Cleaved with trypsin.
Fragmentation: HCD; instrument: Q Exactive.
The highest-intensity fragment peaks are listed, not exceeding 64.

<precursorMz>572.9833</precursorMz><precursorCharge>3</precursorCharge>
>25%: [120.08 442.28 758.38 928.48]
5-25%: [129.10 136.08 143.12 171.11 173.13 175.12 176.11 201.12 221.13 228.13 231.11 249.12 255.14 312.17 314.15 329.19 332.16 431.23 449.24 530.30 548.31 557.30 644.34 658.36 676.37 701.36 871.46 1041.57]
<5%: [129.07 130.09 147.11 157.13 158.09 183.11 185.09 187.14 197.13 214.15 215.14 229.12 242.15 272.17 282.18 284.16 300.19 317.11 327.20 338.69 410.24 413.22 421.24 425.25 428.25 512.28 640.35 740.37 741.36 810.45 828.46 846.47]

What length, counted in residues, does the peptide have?
A total of 17 residues.

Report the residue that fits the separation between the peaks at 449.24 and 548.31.
The residue mass of valine (V) is 99.07, which matches the gap of 99.07.

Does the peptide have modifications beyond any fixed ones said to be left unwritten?
No.

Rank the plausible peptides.
FTTVVQIGIGGSDLGPR (0.99)

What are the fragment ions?
120.08 imm(F), 143.12 internal-IG-CO, 158.09 y1-NH3, 171.11 internal-IG, 173.13 internal-TV-CO, 175.12 y1, 183.11 internal-TV-H2O, 201.12 internal-TV, 214.15 internal-QI-CO, 221.13 a2, 228.13 internal-VQ, 229.12 internal-DL, 231.11 b2-H2O, 242.15 internal-QI, 249.12 b2, 255.14 y2-NH3, 272.17 y2, 282.18 internal-TVV-H2O, 300.19 internal-TVV, 312.17 y3-NH3, 317.11 internal-GGSD, 327.20 internal-VVQ, 329.19 y3, 332.16 b3-H2O, 421.24 a4, 425.25 y4-NH3, 428.25 internal-TVVQ, 431.23 b4-H2O, 442.28 y4, 449.24 b4, 512.28 y11-H2O++, 530.30 b5-H2O, 548.31 b5, 557.30 y5, 644.34 y6, 658.36 b6-H2O, 676.37 b6, 701.36 y7, 740.37 y8-H2O, 741.36 y8-NH3, 758.38 y8, 828.46 b8-H2O, 846.47 b8, 871.46 y9, 928.48 y10, 1041.57 y11

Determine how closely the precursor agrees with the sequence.
Theoretical m/z = 572.9808, thus error = +4.3 ppm.

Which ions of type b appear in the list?
b2, b4, b5, b6 and b8.

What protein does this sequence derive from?
Glucose-6-phosphate isomerase (pgi, C7GBK3), residues 167 to 183.